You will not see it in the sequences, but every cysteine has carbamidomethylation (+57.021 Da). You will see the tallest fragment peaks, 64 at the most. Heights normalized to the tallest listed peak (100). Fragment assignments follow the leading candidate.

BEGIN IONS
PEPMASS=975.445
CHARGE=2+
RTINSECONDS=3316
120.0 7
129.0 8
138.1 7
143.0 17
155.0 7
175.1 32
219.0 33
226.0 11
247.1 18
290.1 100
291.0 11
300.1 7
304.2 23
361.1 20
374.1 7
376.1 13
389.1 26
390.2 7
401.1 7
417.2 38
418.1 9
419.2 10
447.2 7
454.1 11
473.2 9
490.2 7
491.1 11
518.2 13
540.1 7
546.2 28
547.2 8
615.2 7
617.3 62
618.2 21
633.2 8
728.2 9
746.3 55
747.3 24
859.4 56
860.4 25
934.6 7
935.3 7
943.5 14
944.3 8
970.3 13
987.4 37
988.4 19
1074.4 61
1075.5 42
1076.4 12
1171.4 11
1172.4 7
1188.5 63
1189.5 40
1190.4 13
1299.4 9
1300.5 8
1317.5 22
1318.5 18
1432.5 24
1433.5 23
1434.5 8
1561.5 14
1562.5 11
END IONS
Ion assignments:
175.1 → y1 +R
304.2 → y2 +E
417.2 → y3 +I
546.2 → y4 +E
617.3 → y5 +A
746.3 → y6 +E
859.4 → y7 +L
987.4 → y8 +Q
1074.4 → y9 +S
1188.5 → y10 +N
1317.5 → y11 +E
1432.5 → y12 +D
1561.5 → y13 +E
143.0 → b2 +AA
290.1 → b3 +M[Oxidation]
389.1 → b4 +V
518.2 → b5 +E
633.2 → b6 +D
728.2 → y6-H2O
970.3 → y8-NH3
1171.4 → y10-NH3
1299.4 → y11-H2O
615.2 → b6-H2O
361.1 → a4
490.2 → a5
935.3 → a9
390.2 → b4 iso1
418.1 → y3 iso1
547.2 → y4 iso1
618.2 → y5 iso1
747.3 → y6 iso1
860.4 → y7 iso1
988.4 → y8 iso1
1075.5 → y9 iso1
1172.4 → y10-NH3 iso1
1189.5 → y10 iso1
1318.5 → y11 iso1
1433.5 → y12 iso1
1562.5 → y13 iso1
Top candidate: AAM[Oxidation]VEDENSQLEAEIER 99%
Share of listed intensity explained: 80%
Cleavages seen: 15 of 16
Source protein: Uncharacterized protein (A0A913WWE5)
Protein's organism: Exaiptasia diaphana
Precursor neutral mass: 1948.875 Da

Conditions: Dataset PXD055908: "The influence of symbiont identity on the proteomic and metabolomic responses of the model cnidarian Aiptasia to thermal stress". The sample was taken from Exaiptasia diaphana. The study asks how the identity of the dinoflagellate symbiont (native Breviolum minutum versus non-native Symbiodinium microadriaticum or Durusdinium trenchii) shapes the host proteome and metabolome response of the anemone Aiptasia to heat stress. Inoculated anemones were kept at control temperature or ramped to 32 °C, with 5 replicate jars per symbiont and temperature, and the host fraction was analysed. Enzymatic digestion was performed using trypsin. Fragmentation: HCD; instrument: Orbitrap Fusion Lumos. Fragment m/z values are accurate only to about 0.5.